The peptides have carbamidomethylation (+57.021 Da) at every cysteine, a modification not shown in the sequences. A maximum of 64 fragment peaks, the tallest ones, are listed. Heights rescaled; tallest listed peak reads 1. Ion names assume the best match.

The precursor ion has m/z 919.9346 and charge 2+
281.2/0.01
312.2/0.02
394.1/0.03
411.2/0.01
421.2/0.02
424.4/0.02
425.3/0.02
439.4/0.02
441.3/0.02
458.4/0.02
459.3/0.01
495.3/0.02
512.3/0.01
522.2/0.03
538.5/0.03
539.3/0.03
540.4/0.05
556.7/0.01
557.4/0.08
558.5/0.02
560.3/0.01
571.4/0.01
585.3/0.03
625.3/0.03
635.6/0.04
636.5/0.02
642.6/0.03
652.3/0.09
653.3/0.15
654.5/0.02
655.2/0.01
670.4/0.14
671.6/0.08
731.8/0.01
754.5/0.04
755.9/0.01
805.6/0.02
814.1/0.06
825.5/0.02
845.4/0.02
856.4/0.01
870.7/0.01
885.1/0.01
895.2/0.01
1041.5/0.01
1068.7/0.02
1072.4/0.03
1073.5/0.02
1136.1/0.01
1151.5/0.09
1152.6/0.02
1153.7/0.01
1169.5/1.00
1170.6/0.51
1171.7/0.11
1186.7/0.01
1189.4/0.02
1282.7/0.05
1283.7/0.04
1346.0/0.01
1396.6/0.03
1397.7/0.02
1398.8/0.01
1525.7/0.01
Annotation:
394.1 y3 +CSK
495.3 y4 +T
653.3 y6 +GT
1072.4 y10
1169.5 y11 +P
585.3 y11²⁺
1282.7 y12 +I
1396.6 y13 +N
814.1 y15²⁺ +TE
557.4 b5
670.4 b6 +I
1151.5 y11-H2O
425.3 b4-H2O
539.3 b5-H2O
540.4 b5-NH3
652.3 b6-H2O
558.5 b5 M+1
1073.5 y10 M+1
1170.6 y11 M+1
1283.7 y12 M+1
1397.7 y13 M+1
Putative IDs:
1) VITENIPCGTTGTTCSK - almost certain, 99%
Modified residues: only the fixed ones
Formula: C74H127N21O29S2
Monoisotopic mass: 1837.8550 Da
Mass error: -0.2 ppm
Share of listed intensity explained: 73%
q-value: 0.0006
Protein: VWFD domain-containing protein (MUC5ACL, A0A8V0ZTK4)
Location: 896-912
Order not shown by the fragments: V1-I2, T3-E4, C8-T11, G12-T13, C15-K17

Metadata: The specimen is from Gallus gallus. Protease for the digest: trypsin. The peptides were measured on LTQ Orbitrap Velos. MS2 resolution: low (0.5 m/z tolerance).